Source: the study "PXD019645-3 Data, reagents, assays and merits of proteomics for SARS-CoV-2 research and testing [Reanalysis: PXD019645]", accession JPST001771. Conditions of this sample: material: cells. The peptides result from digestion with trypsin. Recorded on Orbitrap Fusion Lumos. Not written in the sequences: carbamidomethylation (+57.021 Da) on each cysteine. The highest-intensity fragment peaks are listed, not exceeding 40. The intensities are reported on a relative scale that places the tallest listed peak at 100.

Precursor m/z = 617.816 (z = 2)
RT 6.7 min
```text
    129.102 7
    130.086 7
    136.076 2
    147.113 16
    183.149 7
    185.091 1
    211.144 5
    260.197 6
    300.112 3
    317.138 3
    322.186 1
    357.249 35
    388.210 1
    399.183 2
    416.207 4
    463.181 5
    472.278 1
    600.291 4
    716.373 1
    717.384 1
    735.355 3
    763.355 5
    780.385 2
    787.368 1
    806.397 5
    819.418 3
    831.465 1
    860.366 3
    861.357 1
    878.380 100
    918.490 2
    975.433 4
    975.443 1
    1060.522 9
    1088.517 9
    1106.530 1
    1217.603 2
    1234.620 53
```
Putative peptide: CRVPSYDPLK
Estimated probability: 99%
Modifications: only the fixed ones
Bond coverage: 7 of 9
Precursor neutral mass: 1233.617 Da
Peak identities: 147.113 [y1+ +K] | 260.197 [y2+ +L] | 357.249 [y3+ +P] | 472.278 [y4+ +D] | 819.418 [y7+ +PSY] | 918.490 [y8+ +V] | 317.138 [b2+ +CR] | 416.207 [b3+ +V] | 600.291 [b5+ +PS] | 763.355 [b6+ +Y] | 878.380 [b7+ +D] | 975.433 [b8+ +P] | 1088.517 [b9+ +L] | 129.102 [y1-H2O+] | 130.086 [y1-NH3+] | 300.112 [b2-NH3+] | 399.183 [b3-NH3+] | 860.366 [b7-H2O+] | 861.357 [b7-NH3+] | 388.210 [a3+] | 735.355 [a6+] | 1060.522 [a9+] | 1234.620 [parent+] | 183.149 [int. PL-CO] | 185.091 [int. PS] | 211.144 [int. PL] | 463.181 [int. PSYD] | 136.076 [Y immonium]